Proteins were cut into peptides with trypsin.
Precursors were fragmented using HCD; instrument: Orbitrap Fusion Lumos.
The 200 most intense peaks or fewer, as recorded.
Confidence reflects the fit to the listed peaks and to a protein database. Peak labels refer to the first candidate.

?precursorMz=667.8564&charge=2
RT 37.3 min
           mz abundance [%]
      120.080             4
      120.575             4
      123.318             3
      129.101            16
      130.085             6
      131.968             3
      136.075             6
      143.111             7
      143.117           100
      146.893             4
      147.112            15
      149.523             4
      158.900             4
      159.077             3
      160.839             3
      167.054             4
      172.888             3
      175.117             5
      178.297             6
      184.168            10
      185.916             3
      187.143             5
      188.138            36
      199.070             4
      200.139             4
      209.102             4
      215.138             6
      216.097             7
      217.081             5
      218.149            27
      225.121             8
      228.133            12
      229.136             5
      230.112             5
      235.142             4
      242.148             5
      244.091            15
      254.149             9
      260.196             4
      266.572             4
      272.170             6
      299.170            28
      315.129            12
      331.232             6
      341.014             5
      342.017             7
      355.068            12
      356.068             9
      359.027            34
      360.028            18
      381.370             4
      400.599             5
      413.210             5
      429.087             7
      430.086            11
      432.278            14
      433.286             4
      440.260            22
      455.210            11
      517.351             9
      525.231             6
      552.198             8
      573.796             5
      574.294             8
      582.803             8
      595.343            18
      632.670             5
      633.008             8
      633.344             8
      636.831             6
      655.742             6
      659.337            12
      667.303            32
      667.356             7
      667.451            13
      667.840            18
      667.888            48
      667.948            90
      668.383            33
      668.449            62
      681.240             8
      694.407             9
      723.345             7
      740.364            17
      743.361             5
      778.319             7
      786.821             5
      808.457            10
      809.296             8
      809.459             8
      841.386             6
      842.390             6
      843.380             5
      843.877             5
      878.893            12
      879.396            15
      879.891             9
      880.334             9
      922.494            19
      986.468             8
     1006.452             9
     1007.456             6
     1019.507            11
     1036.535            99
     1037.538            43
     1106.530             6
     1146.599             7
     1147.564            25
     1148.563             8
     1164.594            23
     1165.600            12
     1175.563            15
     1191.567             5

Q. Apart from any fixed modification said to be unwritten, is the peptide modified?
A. Modified: yes (carbamidomethylation on the N-terminus).

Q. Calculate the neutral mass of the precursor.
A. 1333.698 Da, found by subtracting 1.00728 from the m/z and multiplying the difference by 2.

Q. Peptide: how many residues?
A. It has 11 residues.

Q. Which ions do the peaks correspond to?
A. y1+ = 147.112 | y2+ = 218.149 | y3+ = 331.232 | y4+ = 432.278 | y5+ = 595.343 | y6+ = 694.407 | y7+ = 808.457 | y8+ = 922.494 | y9+ = 1036.535 | y10+ = 1164.594 | y10++ = 582.803 | b2+ = 299.170 | b3+ = 413.210 | b6+ = 740.364 | y1-H2O+ = 129.101 | y1-NH3+ = 130.085 | y2-H2O+ = 200.139 | y9-NH3+ = 1019.507 | y10-NH3+ = 1147.564 | y10-H2O++ = 573.796 | b6-NH3+ = 723.345 | b8-H2O+ = 986.468 | a1+ = 143.117 | precursor-NH3++ = 659.337 | int(TI-CO) = 187.143 | int(TI) = 215.138 | Imm-Y = 136.075 | y7+ M+1 = 809.459 | y9+ M+1 = 1037.538 | y10-NH3+ M+1 = 1148.563 | y10+ M+1 = 1165.600

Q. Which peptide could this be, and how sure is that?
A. (cam)-LQNNNVYTIAK
Chance of being right: 0.85
Alternatives: none in contention

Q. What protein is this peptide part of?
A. AP-2 complex subunit beta (AP2B1, P63010), residues 868 to 878.